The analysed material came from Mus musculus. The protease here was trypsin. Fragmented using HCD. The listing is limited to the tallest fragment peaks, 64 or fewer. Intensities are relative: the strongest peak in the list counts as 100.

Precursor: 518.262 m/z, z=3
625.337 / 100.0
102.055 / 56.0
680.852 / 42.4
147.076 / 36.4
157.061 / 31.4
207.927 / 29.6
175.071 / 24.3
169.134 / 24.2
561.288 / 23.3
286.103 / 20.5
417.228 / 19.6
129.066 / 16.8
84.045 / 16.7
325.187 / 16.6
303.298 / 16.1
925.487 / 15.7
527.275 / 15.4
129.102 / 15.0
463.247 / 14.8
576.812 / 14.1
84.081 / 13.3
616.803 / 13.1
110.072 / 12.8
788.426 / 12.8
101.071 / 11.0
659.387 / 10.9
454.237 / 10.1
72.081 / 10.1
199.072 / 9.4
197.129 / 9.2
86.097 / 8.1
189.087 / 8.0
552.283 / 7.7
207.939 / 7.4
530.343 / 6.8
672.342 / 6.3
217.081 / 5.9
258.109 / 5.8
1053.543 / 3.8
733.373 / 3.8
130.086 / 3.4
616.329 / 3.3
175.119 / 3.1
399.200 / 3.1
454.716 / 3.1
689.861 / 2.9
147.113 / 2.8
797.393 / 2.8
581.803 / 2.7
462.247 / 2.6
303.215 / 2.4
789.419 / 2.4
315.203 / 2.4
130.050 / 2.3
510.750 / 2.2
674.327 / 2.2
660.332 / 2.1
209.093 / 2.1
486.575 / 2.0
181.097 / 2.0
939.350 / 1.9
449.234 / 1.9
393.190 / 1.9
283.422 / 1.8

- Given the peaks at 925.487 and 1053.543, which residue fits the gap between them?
  With a residue mass of 128.059, glutamine (Q) matches the gap of 128.056.

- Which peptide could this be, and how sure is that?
  - SSEPVQHEENIRK - almost certain

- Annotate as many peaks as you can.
  - 625.337: y10(2+)
- 102.055: immonium E
- 680.852: y11-H2O(2+)
- 147.076: a2
- 157.061: b2-H2O
- 175.071: b2
- 169.134: int(PV-CO)
- 286.103: b3-H2O
- 417.228: y10(3+)
- 84.045: immonium E-H2O
- 325.187: int(PVQ)
- 925.487: y7
- 527.275: y8(2+)
- 129.102: y1-H2O
- 463.247: y7(2+)
- 576.812: y9(2+)
- 84.081: immonium K-NH3
- 110.072: immonium H
- 788.426: y6
- 101.071: immonium Q
- 659.387: y5
- 454.237: y7-H2O(2+)
- 72.081: immonium V
- 199.072: int(SE-H2O)
- 197.129: int(PV)
- 86.097: immonium L/I
- 189.087: int(SE-CO)
- 530.343: y4
- 217.081: int(SE)
- 1053.543: y8
- 733.373: y12(2+)
- 130.086: y1-NH3
- 616.329: y10-H2O(2+)
- 689.861: y11(2+)
- 147.113: y1
- 462.247: int(PVQH)
- 303.215: y2